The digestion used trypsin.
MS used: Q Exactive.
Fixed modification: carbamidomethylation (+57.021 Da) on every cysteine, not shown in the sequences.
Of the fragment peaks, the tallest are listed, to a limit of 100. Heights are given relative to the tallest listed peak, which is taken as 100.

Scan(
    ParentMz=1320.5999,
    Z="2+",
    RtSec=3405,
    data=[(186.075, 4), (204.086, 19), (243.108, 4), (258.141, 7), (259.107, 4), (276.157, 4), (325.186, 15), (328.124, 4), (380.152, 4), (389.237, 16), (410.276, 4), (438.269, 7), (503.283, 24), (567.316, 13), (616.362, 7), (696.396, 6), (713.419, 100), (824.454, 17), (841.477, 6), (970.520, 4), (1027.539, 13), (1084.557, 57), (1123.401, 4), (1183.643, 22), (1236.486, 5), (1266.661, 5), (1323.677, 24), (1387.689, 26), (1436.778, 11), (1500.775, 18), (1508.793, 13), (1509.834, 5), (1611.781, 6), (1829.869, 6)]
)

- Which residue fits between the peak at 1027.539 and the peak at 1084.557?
  Peak-to-peak difference 57.018; matches glycine (G), residue mass 57.021.

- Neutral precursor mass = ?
  In daltons, 2639.185, from (m/z − 1.00728) × 2.

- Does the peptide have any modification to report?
  Yes. The peptide carries the following: oxidation on M5 and oxidation on M13.

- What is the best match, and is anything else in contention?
  1. FQNGM(+15.99)GCNSQLGM(+15.99)VGGEQPLNLEK, almost certain, 99%

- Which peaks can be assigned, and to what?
  243.108 is int(QN), 258.141 is y2-H2O+, 259.107 is b2-NH3+, 276.157 is y2+, 325.186 is int(PLN), 389.237 is y3+, 438.269 is int(PLNL), 503.283 is y4+, 567.316 is int(PLNLE), 616.362 is y5+, 696.396 is y6-NH3+, 713.419 is y6+, 824.454 is y7-NH3+, 841.477 is y7+, 970.520 is y8+, 1027.539 is y9+, 1084.557 is y10+, 1123.401 is b10-NH3+, 1183.643 is y11+, 1236.486 is b11-NH3+, 1266.661 is y12-CH4SO+, 1387.689 is y13+, 1436.778 is y14-CH4SO+, 1500.775 is y14+, 1611.781 is y15-NH3+

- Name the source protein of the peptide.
  Metalloendopeptidase (DPMN_132826, A0A9D4FVU7), residues 181 to 204.